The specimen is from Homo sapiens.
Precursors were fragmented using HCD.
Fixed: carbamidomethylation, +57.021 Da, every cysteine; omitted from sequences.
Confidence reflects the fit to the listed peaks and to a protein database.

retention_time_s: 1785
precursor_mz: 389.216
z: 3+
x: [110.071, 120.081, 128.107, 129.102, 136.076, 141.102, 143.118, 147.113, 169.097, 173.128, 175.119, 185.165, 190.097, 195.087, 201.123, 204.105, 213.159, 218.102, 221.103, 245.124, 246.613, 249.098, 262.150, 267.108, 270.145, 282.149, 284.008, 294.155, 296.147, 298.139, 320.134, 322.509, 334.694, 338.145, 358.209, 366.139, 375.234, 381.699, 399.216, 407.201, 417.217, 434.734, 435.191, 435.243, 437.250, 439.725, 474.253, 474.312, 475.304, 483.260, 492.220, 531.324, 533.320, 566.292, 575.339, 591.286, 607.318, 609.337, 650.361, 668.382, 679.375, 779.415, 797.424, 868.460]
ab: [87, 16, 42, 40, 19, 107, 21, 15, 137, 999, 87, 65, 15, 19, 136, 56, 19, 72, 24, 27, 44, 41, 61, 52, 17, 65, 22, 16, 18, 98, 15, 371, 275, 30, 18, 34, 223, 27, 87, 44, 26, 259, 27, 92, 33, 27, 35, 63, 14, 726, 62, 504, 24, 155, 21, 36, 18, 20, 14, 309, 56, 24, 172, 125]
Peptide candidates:
#1 SLPAEHGVLSR (0.99)
Modified residues: none
Calculated mass: 1164.6251 Da
Intensity explained: 82%
Source protein: Cyclic AMP-responsive element-binding protein 3 (CREB3, O43889)
Precursor neutral mass: 1164.626 Da
Order not shown by the fragments: S1-L2, G7-V8
Annotated peaks: 110.071: imm H; 141.102: internal PA-CO; 169.097: internal PA; 173.128: a(2); 175.119: y(1); 185.165: internal VL-CO; 195.087: internal HG; 201.123: b(2); 213.159: internal VL; 245.124: y(2)-NH3; 249.098: internal EH-H2O; 262.150: y(2); 267.108: internal EH; 294.155: internal HGV; 298.139: internal PAE; 320.134: internal AEH-H2O; 322.509: y(9)+++; 334.694: y(6)++; 338.145: internal AEH; 358.209: y(3)-NH3; 375.234: y(3); 399.216: y(7)++; 434.734: y(8)++; 474.253: y(9)-H2O++; 483.260: y(9)++; 492.220: internal PAEHG; 531.324: y(5); 591.286: internal PAEHGV; 668.382: y(6); 779.415: y(7)-H2O; 797.424: y(7); 868.460: y(8)